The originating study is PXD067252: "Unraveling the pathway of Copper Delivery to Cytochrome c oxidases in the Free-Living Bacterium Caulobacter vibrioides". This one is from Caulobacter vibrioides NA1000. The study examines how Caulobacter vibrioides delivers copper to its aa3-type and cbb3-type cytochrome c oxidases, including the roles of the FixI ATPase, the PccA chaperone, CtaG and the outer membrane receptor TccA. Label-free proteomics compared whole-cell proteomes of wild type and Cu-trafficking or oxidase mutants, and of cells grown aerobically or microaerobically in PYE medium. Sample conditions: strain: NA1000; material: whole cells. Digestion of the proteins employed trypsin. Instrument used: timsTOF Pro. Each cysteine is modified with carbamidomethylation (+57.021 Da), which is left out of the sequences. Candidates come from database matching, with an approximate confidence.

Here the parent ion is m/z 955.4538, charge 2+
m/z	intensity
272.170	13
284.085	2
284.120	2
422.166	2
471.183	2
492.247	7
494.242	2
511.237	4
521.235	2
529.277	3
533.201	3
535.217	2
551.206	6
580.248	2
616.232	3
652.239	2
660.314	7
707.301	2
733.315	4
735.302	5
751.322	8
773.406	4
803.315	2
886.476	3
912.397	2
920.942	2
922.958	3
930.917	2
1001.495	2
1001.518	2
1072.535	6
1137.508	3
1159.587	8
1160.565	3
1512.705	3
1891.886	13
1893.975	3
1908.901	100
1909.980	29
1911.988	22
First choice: YSGNETVSADILMAADPR
ID confidence: 0.99
Mods: none
Chemical formula: C80H128N22O30S
Calculated monoisotopic mass: 1908.8887 Da
Matched intensity: 27%
Bond coverage: 10 of 17
Source protein: Cell wall hydrolase family protein (CCNA_02965, A0A0H3CB37)
Position in protein: 279-296
Species: Caulobacter vibrioides
Measured neutral mass: 1908.893 Da
Residues whose order the peaks leave open: Y1-N4, T6-V7, A14-D16, P17-R18
Labelled peaks:
272.17 → y(2)+
422.17 → b(4)+
492.25 → y(9)-H2O++
529.28 → y(5)+
533.20 → b(5)-H2O+
551.21 → b(5)+
660.31 → y(6)+
733.32 → b(7)-H2O+
751.32 → b(7)+
773.41 → y(7)+
886.48 → y(8)+
1001.52 → y(9)+
1072.54 → y(10)+
1137.51 → b(11)+
1159.59 → y(11)+